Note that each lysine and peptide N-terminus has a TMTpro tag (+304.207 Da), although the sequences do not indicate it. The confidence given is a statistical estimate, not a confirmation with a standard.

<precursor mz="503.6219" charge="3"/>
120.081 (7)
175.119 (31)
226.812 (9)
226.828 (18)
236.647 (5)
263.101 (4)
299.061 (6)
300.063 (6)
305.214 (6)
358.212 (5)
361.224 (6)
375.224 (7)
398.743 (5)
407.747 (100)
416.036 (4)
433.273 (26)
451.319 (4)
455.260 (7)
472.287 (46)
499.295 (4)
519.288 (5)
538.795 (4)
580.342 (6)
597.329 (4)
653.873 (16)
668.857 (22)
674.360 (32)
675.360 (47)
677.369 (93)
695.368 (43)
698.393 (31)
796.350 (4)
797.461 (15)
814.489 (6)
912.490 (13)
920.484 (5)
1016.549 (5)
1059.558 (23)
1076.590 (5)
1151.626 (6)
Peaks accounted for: 175.119 y1 +R, 472.287 y4 +PSL, 236.647 y4 2+, 358.212 y6 2+ +SR, 814.489 y7 +V, 407.747 y7 2+, 1076.590 y9 +FD, 538.795 y9 2+, 433.273 b1 +Q, 580.342 b2 +F, 695.368 b3 +D, 519.288 b6 2+ +VSR, 455.260 y4-NH3, 698.393 y6-NH3, 797.461 y7-NH3, 398.743 y7-H2O 2+, 912.490 y8-NH3, 1059.558 y9-NH3, 263.101 int(FD), 120.081 imm(F), 305.214 cleaved tag
Plausible peptides:
1. QFDVSRPSLR: 99%
Theoretical neutral mass: 1507.8432 Da | Intensity explained: 57% | Bond coverage: 6 of 9 | Precursor neutral mass: 1507.844 Da | Stretches of unproven order: S5-R6, P7-L9

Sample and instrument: Digestion was done with trypsin. These spectra were measured on Orbitrap Fusion Lumos.